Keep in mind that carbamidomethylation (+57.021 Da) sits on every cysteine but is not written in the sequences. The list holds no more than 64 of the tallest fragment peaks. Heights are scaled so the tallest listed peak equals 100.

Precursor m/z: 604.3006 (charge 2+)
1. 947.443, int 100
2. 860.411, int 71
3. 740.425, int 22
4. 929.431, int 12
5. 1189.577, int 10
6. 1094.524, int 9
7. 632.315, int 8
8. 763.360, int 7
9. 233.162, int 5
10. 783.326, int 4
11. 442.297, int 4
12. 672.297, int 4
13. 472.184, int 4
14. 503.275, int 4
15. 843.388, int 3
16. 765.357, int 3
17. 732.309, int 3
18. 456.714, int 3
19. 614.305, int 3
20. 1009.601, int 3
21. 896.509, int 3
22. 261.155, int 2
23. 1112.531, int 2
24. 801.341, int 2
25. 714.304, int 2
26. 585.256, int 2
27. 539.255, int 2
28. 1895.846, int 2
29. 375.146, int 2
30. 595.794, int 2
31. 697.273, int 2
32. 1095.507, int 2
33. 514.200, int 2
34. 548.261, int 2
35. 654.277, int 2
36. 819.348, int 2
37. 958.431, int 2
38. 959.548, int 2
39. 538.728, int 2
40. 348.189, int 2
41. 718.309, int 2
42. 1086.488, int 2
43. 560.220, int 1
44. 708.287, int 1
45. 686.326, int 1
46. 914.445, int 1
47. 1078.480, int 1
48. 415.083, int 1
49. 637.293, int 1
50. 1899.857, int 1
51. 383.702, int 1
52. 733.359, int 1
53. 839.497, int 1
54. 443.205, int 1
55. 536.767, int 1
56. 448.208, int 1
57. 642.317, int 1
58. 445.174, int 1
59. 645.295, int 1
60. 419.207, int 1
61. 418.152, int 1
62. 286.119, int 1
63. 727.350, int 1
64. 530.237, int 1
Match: LFSPMENIEK - 0.99
Modifications: none
Monoisotopic mass: 1206.5955 Da
Mass error: -7.3 ppm
Explained intensity: 69%
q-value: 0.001
Protein: ATP-dependent 6-phosphofructokinase (PDIGIT_LOCUS13410, A0A9W4XTN0)
Location: 728-737
Organism: Periconia digitata
Neutral mass: 1206.587 Da
Specificity: one end was not made by the enzyme
Order taken from the database: I8-K10
Annotated peaks: a2 at 233.162; b2 at 261.155; b3 at 348.189; internal SPME at 445.174; internal PMEN at 472.184; y4 at 503.275; y9-NH3^2+ at 539.255; prec-NH3^2+ at 595.794; y5-H2O at 614.305; y5 at 632.315; internal PMENIE at 714.304; y6 at 763.360; b7-H2O at 801.341; b7 at 819.348; y7-NH3 at 843.388; y7 at 860.411; b8-H2O at 914.445; y8-H2O at 929.431; y8 at 947.443; y9 at 1094.524

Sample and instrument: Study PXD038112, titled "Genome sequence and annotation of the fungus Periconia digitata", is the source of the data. Sample source (organism): Periconia digitata. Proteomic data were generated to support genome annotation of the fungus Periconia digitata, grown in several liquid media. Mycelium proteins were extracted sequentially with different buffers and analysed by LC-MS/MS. Recorded for this sample: strain: Y3 (CNCM I-4278); material: mycelium. The proteins had been digested by trypsin. The instrument was timsTOF Pro.